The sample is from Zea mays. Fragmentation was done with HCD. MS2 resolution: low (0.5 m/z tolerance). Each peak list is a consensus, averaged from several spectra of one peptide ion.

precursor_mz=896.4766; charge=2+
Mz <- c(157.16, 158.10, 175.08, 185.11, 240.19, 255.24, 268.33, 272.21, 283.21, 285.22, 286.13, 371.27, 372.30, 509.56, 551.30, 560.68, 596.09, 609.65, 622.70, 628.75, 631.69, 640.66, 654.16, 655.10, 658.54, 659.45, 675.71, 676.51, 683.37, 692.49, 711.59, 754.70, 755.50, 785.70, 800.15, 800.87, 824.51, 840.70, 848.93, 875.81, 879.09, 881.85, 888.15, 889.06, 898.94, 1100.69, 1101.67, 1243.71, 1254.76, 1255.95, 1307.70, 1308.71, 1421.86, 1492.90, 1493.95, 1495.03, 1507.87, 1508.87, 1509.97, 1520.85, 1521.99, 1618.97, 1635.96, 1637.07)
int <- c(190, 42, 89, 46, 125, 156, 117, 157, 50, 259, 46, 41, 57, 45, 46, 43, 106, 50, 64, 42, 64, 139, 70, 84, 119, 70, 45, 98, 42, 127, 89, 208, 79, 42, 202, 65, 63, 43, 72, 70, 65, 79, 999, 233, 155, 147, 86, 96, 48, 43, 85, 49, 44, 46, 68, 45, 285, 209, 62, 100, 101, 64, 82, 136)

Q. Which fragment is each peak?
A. y1+ +R (175.08), y2+ +P (272.21), y3+ +V (371.27), y12+ (1100.69), y17+ (1507.87), y17++ (754.70), y18+ +Q (1635.96), b2+ +RQ (285.22), b7+ (692.49), b14++ (640.66), b16+ +AA (1421.86), b16++ (711.59), b17+ +V (1520.85), y1-H2O+ (157.16), y2-NH3+ (255.24), y18-NH3+ (1618.97), b2-NH3+ (268.33), a17+ (1492.90), y12+ isotope (1101.67), y17+ isotope (1508.87), b17+ isotope (1521.99)

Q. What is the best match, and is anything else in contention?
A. RQPPAAAPSSSSAAAAVPR (prob. 99%)

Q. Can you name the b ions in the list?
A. b2, b7, b14, b16 and b17.